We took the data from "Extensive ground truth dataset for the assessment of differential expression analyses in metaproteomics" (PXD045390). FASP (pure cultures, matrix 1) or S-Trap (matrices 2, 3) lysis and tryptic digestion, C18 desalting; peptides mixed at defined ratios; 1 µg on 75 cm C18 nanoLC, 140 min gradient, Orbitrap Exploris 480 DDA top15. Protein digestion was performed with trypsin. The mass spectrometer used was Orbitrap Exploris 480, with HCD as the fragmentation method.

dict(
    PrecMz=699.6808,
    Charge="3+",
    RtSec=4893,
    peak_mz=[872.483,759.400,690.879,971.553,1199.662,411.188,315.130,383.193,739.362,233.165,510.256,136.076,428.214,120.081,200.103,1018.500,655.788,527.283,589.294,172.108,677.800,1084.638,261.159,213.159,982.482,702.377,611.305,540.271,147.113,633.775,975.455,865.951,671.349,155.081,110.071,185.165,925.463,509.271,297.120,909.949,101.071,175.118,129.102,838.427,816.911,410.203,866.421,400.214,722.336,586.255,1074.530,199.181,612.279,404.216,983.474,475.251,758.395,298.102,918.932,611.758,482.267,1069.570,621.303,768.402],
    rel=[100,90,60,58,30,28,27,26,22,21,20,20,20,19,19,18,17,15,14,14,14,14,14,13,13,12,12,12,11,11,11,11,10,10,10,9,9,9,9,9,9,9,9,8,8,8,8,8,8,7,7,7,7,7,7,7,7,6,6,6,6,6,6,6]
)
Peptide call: LFIYHTDAGPGSVQSETFK
Reliability: very likely
Mass error: -0.4 ppm
Explained intensity: 23%
Backbone bonds with an ion: 8 of 18
Neutral mass: 2096.021 Da
Order taken from the database: L1-F2, I3-G9, S15-F18
Fragment assignments: 739.36 -> y_6+, 233.17 -> a_2+, 136.08 -> imm Y, 120.08 -> imm F, 1018.50 -> b_9+, 261.16 -> b_2+, 982.48 -> y_9+, 611.31 -> y_5+, 540.27 -> y_10++, 147.11 -> y_1+, 110.07 -> imm H, 925.46 -> y_8+, 101.07 -> imm Q, 129.10 -> y_1-H2O+, 838.43 -> y_7+, 722.34 -> y_6-NH3+, 983.47 -> y_18-H2O++, 918.93 -> y_17++, 621.30 -> b_12-H2O++
Probable second peptide in the scan: QADIVLGLNAGAEK [z=2] - 200.10 -> b_2+, 315.13 -> b_3+, 404.22 -> y_4+, 428.21 -> b_4+, 475.25 -> y_5+, 527.28 -> b_5+, 589.29 -> y_6+, 702.38 -> y_7+, 759.40 -> y_8+, 872.48 -> y_9+, 971.55 -> y_10+, 1084.64 -> y_11+, 1199.66 -> y_12+